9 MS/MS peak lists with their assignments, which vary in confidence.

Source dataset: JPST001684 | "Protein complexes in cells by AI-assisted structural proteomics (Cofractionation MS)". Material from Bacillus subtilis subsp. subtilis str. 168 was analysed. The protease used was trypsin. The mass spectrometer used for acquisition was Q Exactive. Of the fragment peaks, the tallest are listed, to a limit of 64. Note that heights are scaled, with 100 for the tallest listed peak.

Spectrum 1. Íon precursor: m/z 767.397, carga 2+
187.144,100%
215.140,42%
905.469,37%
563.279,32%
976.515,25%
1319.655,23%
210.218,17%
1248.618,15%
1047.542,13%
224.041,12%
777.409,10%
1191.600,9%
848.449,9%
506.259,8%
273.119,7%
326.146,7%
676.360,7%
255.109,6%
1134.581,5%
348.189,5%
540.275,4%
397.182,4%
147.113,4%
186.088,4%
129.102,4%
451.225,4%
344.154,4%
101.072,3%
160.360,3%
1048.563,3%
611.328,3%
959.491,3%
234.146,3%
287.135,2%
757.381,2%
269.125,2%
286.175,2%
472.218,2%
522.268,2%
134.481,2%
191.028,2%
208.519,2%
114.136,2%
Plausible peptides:
1. TIAGGSAAGATIGGTNSK - almost certain
Elemental formula: C62H108N20O25
Explained intensity: 84%
Fragment matches:
187.144,100% = a2+
215.140,42% = b2+
905.469,37% = y10+
563.279,32% = y6+
976.515,25% = y11+
1319.655,23% = y16+
210.218,17% = ?
1248.618,15% = y15+
1047.542,13% = y12+
224.041,12% = ?
777.409,10% = y8+
1191.600,9% = y14+
848.449,9% = y9+
506.259,8% = y5+
273.119,7% = internal GTN
326.146,7% = ?
676.360,7% = y7+
255.109,6% = internal GTN-H2O
1134.581,5% = y13+
348.189,5% = y3+
540.275,4% = b7-H2O+
397.182,4% = ?
147.113,4% = y1+
186.088,4% = internal AGG
129.102,4% = y1-H2O+
451.225,4% = ?
344.154,4% = ?
101.072,3% = ?
160.360,3% = ?
1048.563,3% = ?
611.328,3% = ?
959.491,3% = y11-NH3+
234.146,3% = y2+
287.135,2% = internal GSAA
757.381,2% = b10+
269.125,2% = ?
286.175,2% = b3+
472.218,2% = ?
522.268,2% = ?
134.481,2% = ?
191.028,2% = ?
208.519,2% = ?
114.136,2% = ?

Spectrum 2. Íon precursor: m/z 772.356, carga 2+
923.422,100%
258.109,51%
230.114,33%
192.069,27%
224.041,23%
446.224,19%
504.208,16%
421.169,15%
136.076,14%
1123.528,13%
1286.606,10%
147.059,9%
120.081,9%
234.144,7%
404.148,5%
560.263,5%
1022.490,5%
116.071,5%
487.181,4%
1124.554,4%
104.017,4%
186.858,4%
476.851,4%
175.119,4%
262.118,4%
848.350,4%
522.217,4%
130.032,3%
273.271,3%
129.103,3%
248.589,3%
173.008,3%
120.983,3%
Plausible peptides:
1. NE[+14.0157]YTVPFVC[+71.0371]GC[+71.0371]R - about even
Fragment matches:
923.422,100% = y7+
258.109,51% = b2+
230.114,33% = a2+
192.069,27% = ?
224.041,23% = ?
446.224,19% = ?
504.208,16% = b4-H2O+
421.169,15% = b3+
136.076,14% = imm. Y
1123.528,13% = y9+
1286.606,10% = y10+
147.059,9% = ?
120.081,9% = imm. F
234.144,7% = ?
404.148,5% = b3-NH3+
560.263,5% = ?
1022.490,5% = y8+
116.071,5% = ?
487.181,4% = ?
1124.554,4% = ?
104.017,4% = ?
186.858,4% = ?
476.851,4% = ?
175.119,4% = y1+
262.118,4% = ?
848.350,4% = ?
522.217,4% = b4+
130.032,3% = ?
273.271,3% = ?
129.103,3% = ?
248.589,3% = ?
173.008,3% = ?
120.983,3% = ?

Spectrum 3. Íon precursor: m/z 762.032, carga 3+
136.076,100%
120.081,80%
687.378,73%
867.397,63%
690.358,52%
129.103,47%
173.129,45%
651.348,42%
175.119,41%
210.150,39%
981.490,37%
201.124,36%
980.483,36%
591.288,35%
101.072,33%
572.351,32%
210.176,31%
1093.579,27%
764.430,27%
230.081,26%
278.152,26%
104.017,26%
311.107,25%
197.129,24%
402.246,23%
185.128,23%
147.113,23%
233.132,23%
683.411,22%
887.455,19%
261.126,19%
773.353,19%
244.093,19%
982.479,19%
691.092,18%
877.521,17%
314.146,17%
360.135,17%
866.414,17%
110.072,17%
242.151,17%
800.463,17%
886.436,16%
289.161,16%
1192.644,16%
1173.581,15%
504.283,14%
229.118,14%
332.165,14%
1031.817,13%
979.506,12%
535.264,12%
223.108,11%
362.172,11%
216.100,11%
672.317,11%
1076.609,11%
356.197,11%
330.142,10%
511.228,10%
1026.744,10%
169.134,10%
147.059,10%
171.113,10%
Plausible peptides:
1. ISYM[+15.9949]LADSAAAC[+71.0371]LLTHQEMK as its M+1 isotope - highly likely
Fragment matches:
136.076,100% = imm. Y
120.081,80% = ?
687.378,73% = ?
867.397,63% = ?
690.358,52% = ?
129.103,47% = y1-H2O+
173.129,45% = a2+
651.348,42% = ?
175.119,41% = ?
210.150,39% = ?
981.490,37% = ?
201.124,36% = b2+
980.483,36% = ?
591.288,35% = ?
101.072,33% = imm. Q
572.351,32% = ?
210.176,31% = ?
1093.579,27% = ?
764.430,27% = ?
230.081,26% = ?
278.152,26% = y2+
104.017,26% = ?
311.107,25% = ?
197.129,24% = ?
402.246,23% = ?
185.128,23% = ?
147.113,23% = y1+
233.132,23% = ?
683.411,22% = ?
887.455,19% = ?
261.126,19% = y2-NH3+
773.353,19% = y6+
244.093,19% = ?
982.479,19% = ?
691.092,18% = ?
877.521,17% = ?
314.146,17% = ?
360.135,17% = ?
866.414,17% = ?
110.072,17% = imm. H
242.151,17% = ?
800.463,17% = ?
886.436,16% = y7+
289.161,16% = ?
1192.644,16% = ?
1173.581,15% = y9+
504.283,14% = ?
229.118,14% = ?
332.165,14% = internal M[+15.9949]LA
1031.817,13% = ?
979.506,12% = ?
535.264,12% = y4+
223.108,11% = ?
362.172,11% = ?
216.100,11% = ?
672.317,11% = y5+
1076.609,11% = ?
356.197,11% = ?
330.142,10% = ?
511.228,10% = b4+
1026.744,10% = ?
169.134,10% = ?
147.059,10% = ?
171.113,10% = ?

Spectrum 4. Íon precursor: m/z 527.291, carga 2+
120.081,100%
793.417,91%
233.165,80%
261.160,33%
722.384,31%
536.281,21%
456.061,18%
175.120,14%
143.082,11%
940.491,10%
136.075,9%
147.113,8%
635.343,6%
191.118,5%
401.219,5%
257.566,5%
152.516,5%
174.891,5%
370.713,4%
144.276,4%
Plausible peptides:
1. LFASVFAE[Methyl]R - highly likely
Elemental formula: C50H76N12O13
Explained intensity: 84%
Fragment matches:
120.081,100% = imm. F
793.417,91% = y7+
233.165,80% = a2+
261.160,33% = b2+
722.384,31% = y6+
536.281,21% = y4+
456.061,18% = ?
175.120,14% = y1+
143.082,11% = ?
940.491,10% = y8+
136.075,9% = ?
147.113,8% = ?
635.343,6% = y5+
191.118,5% = ?
401.219,5% = b4-H2O+
257.566,5% = ?
152.516,5% = ?
174.891,5% = ?
370.713,4% = ?
144.276,4% = ?

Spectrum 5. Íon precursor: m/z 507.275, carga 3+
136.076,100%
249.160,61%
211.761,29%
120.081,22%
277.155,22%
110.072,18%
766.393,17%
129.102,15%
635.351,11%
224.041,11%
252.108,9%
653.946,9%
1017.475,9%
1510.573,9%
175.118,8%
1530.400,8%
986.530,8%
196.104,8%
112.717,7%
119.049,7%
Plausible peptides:
1. LYILNHMLE[Methyl]GFR - less likely
Fragment matches:
136.076,100% = imm. Y
249.160,61% = a2+
211.761,29% = ?
120.081,22% = imm. F
277.155,22% = b2+
110.072,18% = imm. H
766.393,17% = y6+
129.102,15% = ?
635.351,11% = y5+
224.041,11% = ?
252.108,9% = internal NH
653.946,9% = ?
1017.475,9% = ?
1510.573,9% = ?
175.118,8% = y1+
1530.400,8% = ?
986.530,8% = ?
196.104,8% = ?
112.717,7% = ?
119.049,7% = ?

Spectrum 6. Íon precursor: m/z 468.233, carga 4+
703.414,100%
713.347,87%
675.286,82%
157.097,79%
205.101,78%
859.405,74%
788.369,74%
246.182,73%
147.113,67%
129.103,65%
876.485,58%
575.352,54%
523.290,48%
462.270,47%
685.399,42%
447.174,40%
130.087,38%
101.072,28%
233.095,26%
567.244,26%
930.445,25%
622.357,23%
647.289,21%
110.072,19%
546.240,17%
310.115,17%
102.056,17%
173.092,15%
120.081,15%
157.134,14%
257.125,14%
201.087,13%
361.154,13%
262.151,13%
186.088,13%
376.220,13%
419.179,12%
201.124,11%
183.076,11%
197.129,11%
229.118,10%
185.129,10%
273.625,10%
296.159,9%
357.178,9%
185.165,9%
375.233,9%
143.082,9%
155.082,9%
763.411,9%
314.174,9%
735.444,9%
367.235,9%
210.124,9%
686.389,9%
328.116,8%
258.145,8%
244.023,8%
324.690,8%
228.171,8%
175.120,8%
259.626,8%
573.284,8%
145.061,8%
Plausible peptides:
1. DGHHVELAANIGT[Dehydrated]PDDVK - about even
2. DGHHVELAANIGTPD[Dehydrated]DVK - less likely
3. DGHHVELAANIGTPDD[Dehydrated]VK - less likely
Fragment matches (top candidate):
703.414,100% = ?
713.347,87% = y7+
675.286,82% = b6+
157.097,79% = ?
205.101,78% = ?
859.405,74% = b8+
788.369,74% = b7+
246.182,73% = y2+
147.113,67% = y1+
129.103,65% = y1-H2O+
876.485,58% = ?
575.352,54% = ?
523.290,48% = ?
462.270,47% = ?
685.399,42% = ?
447.174,40% = b4+
130.087,38% = y1-NH3+
101.072,28% = ?
233.095,26% = ?
567.244,26% = ?
930.445,25% = b9+
622.357,23% = ?
647.289,21% = a6+
110.072,19% = imm. H
546.240,17% = b5+
310.115,17% = b3+
102.056,17% = imm. E
173.092,15% = ?
120.081,15% = ?
157.134,14% = ?
257.125,14% = internal AAN
201.087,13% = ?
361.154,13% = ?
262.151,13% = ?
186.088,13% = ?
376.220,13% = ?
419.179,12% = a4+
201.124,11% = ?
183.076,11% = ?
197.129,11% = ?
229.118,10% = ?
185.129,10% = ?
273.625,10% = b5++
296.159,9% = internal ELA-H2O
357.178,9% = y7++
185.165,9% = ?
375.233,9% = ?
143.082,9% = ?
155.082,9% = ?
763.411,9% = ?
314.174,9% = internal ELA
735.444,9% = ?
367.235,9% = ?
210.124,9% = ?
686.389,9% = ?
328.116,8% = internal PDD
258.145,8% = ?
244.023,8% = ?
324.690,8% = ?
228.171,8% = y2-H2O+
175.120,8% = ?
259.626,8% = ?
573.284,8% = y5+
145.061,8% = a2+

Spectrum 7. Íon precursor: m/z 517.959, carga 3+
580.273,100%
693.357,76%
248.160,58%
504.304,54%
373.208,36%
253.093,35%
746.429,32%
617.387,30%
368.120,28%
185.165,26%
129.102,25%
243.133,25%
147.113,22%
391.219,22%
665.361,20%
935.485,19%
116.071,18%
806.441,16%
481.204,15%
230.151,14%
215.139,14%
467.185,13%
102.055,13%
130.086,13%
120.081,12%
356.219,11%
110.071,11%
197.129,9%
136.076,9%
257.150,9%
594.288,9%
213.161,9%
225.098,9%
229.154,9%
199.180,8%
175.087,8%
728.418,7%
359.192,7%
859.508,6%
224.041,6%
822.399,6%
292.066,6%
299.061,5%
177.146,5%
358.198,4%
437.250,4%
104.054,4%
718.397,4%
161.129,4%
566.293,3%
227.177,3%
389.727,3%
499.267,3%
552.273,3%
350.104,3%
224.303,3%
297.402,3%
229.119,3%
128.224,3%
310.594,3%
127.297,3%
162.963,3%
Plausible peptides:
1. LVDHDIIEILE[Methyl]TK - highly likely
Elemental formula: C70H118N16O23
Explained intensity: 85%
Fragment matches:
580.273,100% = b5+
693.357,76% = b6+
248.160,58% = y2+
504.304,54% = y4+
373.208,36% = y3-H2O+
253.093,35% = internal DH
746.429,32% = y6+
617.387,30% = y5+
368.120,28% = internal DHD
185.165,26% = a2+
129.102,25% = y1-H2O+
243.133,25% = internal IE
147.113,22% = y1+
391.219,22% = y3+
665.361,20% = a6+
935.485,19% = b8+
116.071,18% = y2-NH3++
806.441,16% = b7+
481.204,15% = internal DHDI
230.151,14% = y2-H2O+
215.139,14% = internal IE-CO
467.185,13% = ?
102.055,13% = imm. E
130.086,13% = y1-NH3+
120.081,12% = ?
356.219,11% = internal IIE
110.071,11% = imm. H
197.129,9% = ?
136.076,9% = ?
257.150,9% = internal LE[Methyl]
594.288,9% = ?
213.161,9% = b2+
225.098,9% = internal DH-CO
229.154,9% = internal LE[Methyl]-CO
199.180,8% = internal II-CO
175.087,8% = ?
728.418,7% = y6-H2O+
359.192,7% = ?
859.508,6% = y7+
224.041,6% = ?
822.399,6% = ?
292.066,6% = ?
299.061,5% = ?
177.146,5% = ?
358.198,4% = internal LE[Methyl]T
437.250,4% = ?
104.054,4% = ?
718.397,4% = ?
161.129,4% = ?
566.293,3% = ?
227.177,3% = internal II
389.727,3% = ?
499.267,3% = ?
552.273,3% = ?
350.104,3% = ?
224.303,3% = ?
297.402,3% = ?
229.119,3% = internal DI
128.224,3% = ?
310.594,3% = ?
127.297,3% = ?
162.963,3% = ?

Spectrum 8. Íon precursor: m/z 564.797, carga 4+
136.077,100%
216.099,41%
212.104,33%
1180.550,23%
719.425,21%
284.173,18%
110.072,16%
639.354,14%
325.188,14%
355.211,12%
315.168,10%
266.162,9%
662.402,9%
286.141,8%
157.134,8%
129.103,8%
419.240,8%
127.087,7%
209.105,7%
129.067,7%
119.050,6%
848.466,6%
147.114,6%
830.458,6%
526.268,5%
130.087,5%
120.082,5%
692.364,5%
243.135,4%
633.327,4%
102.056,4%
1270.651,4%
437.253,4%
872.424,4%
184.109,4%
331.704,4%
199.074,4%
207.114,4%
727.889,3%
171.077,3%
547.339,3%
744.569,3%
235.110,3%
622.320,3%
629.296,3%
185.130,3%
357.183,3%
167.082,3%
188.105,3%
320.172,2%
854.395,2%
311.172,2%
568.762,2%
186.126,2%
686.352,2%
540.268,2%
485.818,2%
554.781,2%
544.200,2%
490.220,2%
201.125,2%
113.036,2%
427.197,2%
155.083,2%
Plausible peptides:
1. TNVPNIYAIGDIIEGPPLAHK with an aluminium ion in place of three protons (+23.958 Da); the site is not settled - highly likely
Fragment matches:
136.077,100% = imm. Y
216.099,41% = b2+
212.104,33% = internal PN
1180.550,23% = ?
719.425,21% = y7+
284.173,18% = y2+
110.072,16% = imm. H
639.354,14% = b6+
325.188,14% = internal PNI
355.211,12% = y3+
315.168,10% = b3+
266.162,9% = y2-H2O+
662.402,9% = y6+
286.141,8% = ?
157.134,8% = internal AI-CO
129.103,8% = y1-H2O+
419.240,8% = internal PLAH
127.087,7% = internal GP-CO
209.105,7% = internal AH
129.067,7% = ?
119.050,6% = ?
848.466,6% = y8+
147.114,6% = y1+
830.458,6% = y8-H2O+
526.268,5% = b5+
130.087,5% = y1-NH3+
120.082,5% = ?
692.364,5% = y13++
243.135,4% = internal IE
633.327,4% = ?
102.056,4% = imm. E
1270.651,4% = y12+
437.253,4% = ?
872.424,4% = ?
184.109,4% = internal PN-CO
331.704,4% = y6++
199.074,4% = b2-NH3+
207.114,4% = internal YA-CO
727.889,3% = y14++
171.077,3% = ?
547.339,3% = ?
744.569,3% = ?
235.110,3% = internal YA
622.320,3% = b6-NH3+
629.296,3% = ?
185.130,3% = internal AI
357.183,3% = ?
167.082,3% = ?
188.105,3% = a2+
320.172,2% = ?
854.395,2% = ?
311.172,2% = internal NVP
568.762,2% = ?
186.126,2% = ?
686.352,2% = ?
540.268,2% = ?
485.818,2% = ?
554.781,2% = ?
544.200,2% = ?
490.220,2% = ?
201.125,2% = ?
113.036,2% = ?
427.197,2% = ?
155.083,2% = internal GP

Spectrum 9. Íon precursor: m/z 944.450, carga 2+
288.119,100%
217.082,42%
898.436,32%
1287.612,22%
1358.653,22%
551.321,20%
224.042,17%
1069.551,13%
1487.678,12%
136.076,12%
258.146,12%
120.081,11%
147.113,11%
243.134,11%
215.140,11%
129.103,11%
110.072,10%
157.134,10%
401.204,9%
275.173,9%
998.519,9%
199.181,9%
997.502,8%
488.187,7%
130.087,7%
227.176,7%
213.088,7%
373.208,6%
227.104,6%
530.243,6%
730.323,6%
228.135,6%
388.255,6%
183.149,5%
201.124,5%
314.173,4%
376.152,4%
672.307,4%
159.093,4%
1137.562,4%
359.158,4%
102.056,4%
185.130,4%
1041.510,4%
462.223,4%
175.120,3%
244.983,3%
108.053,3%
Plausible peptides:
1. TDAIEASMAVSEMYLQK as its M+1 isotope - almost certain
Elemental formula: C80H131N19O29S2
Explained intensity: 61%
Fragment matches:
288.119,100% = b3+
217.082,42% = b2+
898.436,32% = y7+
1287.612,22% = ?
1358.653,22% = ?
551.321,20% = y4+
224.042,17% = ?
1069.551,13% = ?
1487.678,12% = ?
136.076,12% = imm. Y
258.146,12% = y2-NH3+
120.081,11% = ?
147.113,11% = y1+
243.134,11% = internal IE
215.140,11% = internal IE-CO
129.103,11% = y1-H2O+
110.072,10% = ?
157.134,10% = internal AI-CO
401.204,9% = b4+
275.173,9% = y2+
998.519,9% = ?
199.181,9% = ?
997.502,8% = y8+
488.187,7% = ?
130.087,7% = y1-NH3+
227.176,7% = ?
213.088,7% = ?
373.208,6% = a4+
227.104,6% = ?
530.243,6% = b5+
730.323,6% = ?
228.135,6% = ?
388.255,6% = y3+
183.149,5% = ?
201.124,5% = ?
314.173,4% = internal AIE
376.152,4% = ?
672.307,4% = ?
159.093,4% = ?
1137.562,4% = ?
359.158,4% = ?
102.056,4% = imm. E
185.130,4% = internal AI
1041.510,4% = ?
462.223,4% = ?
175.120,3% = ?
244.983,3% = ?
108.053,3% = ?